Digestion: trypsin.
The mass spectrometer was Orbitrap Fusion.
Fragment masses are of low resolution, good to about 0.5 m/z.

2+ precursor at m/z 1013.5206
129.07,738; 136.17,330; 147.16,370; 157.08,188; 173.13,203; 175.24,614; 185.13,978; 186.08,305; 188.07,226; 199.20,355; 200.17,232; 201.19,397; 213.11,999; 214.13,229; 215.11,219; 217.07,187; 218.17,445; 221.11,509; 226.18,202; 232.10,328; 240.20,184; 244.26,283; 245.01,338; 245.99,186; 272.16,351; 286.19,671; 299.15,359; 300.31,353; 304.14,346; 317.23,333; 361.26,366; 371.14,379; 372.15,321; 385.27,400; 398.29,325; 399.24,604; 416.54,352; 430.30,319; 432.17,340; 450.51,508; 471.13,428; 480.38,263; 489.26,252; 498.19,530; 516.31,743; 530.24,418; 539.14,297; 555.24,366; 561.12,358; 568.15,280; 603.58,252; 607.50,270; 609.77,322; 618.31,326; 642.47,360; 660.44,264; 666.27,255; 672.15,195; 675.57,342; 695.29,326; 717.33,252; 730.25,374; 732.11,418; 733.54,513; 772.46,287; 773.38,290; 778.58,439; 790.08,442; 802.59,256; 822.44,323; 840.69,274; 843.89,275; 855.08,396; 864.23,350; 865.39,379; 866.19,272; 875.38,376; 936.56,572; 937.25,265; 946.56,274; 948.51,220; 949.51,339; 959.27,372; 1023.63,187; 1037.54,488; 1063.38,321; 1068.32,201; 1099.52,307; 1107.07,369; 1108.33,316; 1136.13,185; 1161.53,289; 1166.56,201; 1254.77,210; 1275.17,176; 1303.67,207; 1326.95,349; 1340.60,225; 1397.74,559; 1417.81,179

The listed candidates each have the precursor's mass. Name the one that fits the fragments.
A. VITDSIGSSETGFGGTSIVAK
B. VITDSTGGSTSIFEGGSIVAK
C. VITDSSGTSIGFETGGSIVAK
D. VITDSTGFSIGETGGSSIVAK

A: VITDSIGSSETGFGGTSIVAK.

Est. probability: 0.99
Labelled peaks:
147.16: y1+
185.13: a2+
213.11: b2+
218.17: y2+
286.19: a3+
317.23: y3+
430.30: y4+
516.31: b5+
618.31: y6+
675.57: y7+
773.38: b8+
936.56: y10+
1037.54: y11+
1166.56: y12+
1340.60: y14+
1397.74: y15+